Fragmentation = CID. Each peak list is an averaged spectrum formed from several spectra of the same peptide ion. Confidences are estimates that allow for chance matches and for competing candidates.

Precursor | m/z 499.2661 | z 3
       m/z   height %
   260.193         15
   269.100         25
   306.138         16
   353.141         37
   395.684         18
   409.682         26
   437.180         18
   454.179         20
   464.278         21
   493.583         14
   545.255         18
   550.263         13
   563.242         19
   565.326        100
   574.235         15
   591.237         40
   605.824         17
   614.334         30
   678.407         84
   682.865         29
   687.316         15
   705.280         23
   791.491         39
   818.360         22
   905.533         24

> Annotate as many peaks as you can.
260.193 y2 | 269.100 b2 | 306.138 internal TGF | 353.141 b6(2+) | 409.682 b7(2+) | 437.180 internal ANHN | 454.179 b4 | 464.278 y4 | 493.583 p-NH3(3+) | 545.255 b10(2+) | 563.242 a5 | 565.326 y5 | 591.237 b5 | 605.824 y11-NH3(2+) | 614.334 y11(2+) | 678.407 y6 | 682.865 y12(2+) | 705.280 b6 | 791.491 y7 | 818.360 b7 | 905.533 y8

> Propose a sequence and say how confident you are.
MHANHNLITGFLK
Estimated confidence: very high, 99%